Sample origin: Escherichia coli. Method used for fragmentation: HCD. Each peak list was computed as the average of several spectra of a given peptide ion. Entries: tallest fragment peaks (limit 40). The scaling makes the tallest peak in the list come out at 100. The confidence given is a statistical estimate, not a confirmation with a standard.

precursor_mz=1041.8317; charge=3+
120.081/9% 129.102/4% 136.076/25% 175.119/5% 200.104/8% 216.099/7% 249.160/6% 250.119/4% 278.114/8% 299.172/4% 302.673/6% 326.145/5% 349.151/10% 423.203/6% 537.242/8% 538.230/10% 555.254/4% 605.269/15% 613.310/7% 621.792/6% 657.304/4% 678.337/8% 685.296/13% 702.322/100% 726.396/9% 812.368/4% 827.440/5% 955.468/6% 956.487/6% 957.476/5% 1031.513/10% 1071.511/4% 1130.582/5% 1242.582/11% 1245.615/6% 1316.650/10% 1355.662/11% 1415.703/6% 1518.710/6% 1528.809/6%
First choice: AGALYHLTEN(deam)GNIYINYAVSQQPPGGNNF
Reliability: 0.85
PTMs: deamidation on N10; Molecular formula: C140H203N37O45; Monoisotopic mass: 3122.4734 Da; Intensity explained: 74%; Order not shown by the fragments: A1-A3, L4-H6, G11-N12, Y14-Q22, P24-F29
Peaks accounted for:
702.322	y7
136.076	imm Y
605.269	y6
685.296	y7-NH3
1242.582	b12
1355.662	b13
349.151	int. NYA
120.081	imm F
726.396	b7
278.114	int. NY
678.337	b13²⁺
537.242	int. PPGGNN
200.104	b3
613.310	b6
216.099	int. SQ
621.792	b12²⁺
423.203	int. PPGGN
956.487	b9
827.440	b8
326.145	int. PGGN
957.476	b9 13C
1071.511	b10
250.119	int. NY-CO